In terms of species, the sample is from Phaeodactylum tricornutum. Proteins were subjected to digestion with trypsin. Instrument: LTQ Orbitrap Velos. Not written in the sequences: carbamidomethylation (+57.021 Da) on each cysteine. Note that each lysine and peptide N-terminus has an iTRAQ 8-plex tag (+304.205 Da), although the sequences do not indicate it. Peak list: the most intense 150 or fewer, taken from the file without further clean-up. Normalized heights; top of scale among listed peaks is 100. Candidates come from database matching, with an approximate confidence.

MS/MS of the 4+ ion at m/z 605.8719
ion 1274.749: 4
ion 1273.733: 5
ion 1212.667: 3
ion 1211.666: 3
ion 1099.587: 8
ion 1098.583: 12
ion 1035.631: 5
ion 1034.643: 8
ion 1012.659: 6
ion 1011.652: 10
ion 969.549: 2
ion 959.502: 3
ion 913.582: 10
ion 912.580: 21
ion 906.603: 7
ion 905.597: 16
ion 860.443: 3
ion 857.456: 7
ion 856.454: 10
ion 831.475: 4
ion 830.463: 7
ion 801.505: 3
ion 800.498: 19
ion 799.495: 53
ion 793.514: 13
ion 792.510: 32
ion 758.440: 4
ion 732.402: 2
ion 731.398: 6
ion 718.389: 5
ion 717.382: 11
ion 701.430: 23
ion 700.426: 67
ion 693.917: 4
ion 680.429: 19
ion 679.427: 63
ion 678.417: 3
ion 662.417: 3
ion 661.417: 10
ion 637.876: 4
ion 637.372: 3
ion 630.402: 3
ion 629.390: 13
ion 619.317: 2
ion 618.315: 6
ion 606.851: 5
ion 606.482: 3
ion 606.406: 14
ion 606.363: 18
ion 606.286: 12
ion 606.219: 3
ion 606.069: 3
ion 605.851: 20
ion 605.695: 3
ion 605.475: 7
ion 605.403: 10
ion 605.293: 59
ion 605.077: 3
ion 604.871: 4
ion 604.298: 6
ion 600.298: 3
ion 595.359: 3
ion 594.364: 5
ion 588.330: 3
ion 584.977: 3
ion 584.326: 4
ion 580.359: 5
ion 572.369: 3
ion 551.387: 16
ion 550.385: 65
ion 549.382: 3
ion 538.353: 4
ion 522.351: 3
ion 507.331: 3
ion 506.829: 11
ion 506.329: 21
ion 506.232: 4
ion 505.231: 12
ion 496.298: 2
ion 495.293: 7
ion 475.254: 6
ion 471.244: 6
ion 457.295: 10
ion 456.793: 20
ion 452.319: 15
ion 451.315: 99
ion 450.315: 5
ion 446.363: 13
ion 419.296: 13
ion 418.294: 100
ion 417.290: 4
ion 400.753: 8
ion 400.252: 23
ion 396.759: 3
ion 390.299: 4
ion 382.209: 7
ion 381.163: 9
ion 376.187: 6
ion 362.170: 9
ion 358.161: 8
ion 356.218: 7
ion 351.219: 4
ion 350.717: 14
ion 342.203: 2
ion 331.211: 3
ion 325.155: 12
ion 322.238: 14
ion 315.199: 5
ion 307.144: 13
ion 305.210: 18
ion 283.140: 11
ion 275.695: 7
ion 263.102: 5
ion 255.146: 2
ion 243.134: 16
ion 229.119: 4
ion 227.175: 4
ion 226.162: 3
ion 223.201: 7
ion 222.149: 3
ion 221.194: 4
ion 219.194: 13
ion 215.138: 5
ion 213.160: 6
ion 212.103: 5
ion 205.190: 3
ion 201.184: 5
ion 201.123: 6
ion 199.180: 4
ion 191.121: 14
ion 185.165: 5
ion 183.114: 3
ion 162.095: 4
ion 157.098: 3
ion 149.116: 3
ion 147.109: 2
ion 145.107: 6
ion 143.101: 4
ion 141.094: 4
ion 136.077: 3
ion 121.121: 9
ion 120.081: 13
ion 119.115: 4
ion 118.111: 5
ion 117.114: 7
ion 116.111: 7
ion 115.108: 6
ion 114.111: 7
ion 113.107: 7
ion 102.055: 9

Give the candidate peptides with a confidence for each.
IPGGAVLVFDLELLEVK (high, 99%)

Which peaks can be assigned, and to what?
* 102.055 = E immonium
* 113.107 = reporter
* 114.111 = reporter
* 115.108 = reporter
* 116.111 = reporter
* 117.114 = reporter
* 118.111 = reporter
* 119.115 = reporter
* 121.121 = reporter
* 185.165 = int VL-CO
* 199.180 = int LL-CO
* 201.123 = int DL-CO
* 212.103 = int PGG
* 213.160 = int VL
* 215.138 = int LE-CO
* 226.162 = y1++
* 227.175 = int LL
* 229.119 = int DL
* 243.134 = int LE
* 263.102 = int FD
* 275.695 = y2++
* 283.140 = int PGGA
* 305.210 = cleaved tag
* 331.211 = y3-H2O++
* 342.203 = int LEV
* 356.218 = int LEL
* 358.161 = int DLE
* 362.170 = int VFD
* 376.187 = int FDL
* 382.209 = int PGGAV
* 390.299 = a1
* 396.759 = y4++
* 418.294 = b1
* 419.296 = b1 iso1
* 451.315 = y1
* 452.319 = y1 iso1
* 471.244 = int DLEL
* 475.254 = int LVFD
* 495.293 = int PGGAVL
* 496.298 = int PGGAVL iso1
* 505.231 = int FDLE
* 506.232 = int FDLE iso1
* 550.385 = y2
* 551.387 = y2 iso1
* 572.369 = b3
* 629.390 = b4
* 661.417 = y3-H2O
* 662.417 = y3-H2O iso1
* 679.427 = y3
* 680.429 = y3 iso1
* 700.426 = b5
* 701.430 = b5 iso1
* 792.510 = y4
* 793.514 = y4 iso1
* 799.495 = b6
* 800.498 = b6 iso1
* 801.505 = b6 iso2
* 905.597 = y5
* 906.603 = y5 iso1
* 912.580 = b7
* 913.582 = b7 iso1
* 1011.652 = b8
* 1012.659 = b8 iso1
* 1034.643 = y6
* 1273.733 = b10

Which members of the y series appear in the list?
y1, y2, y3, y4, y5 and y6.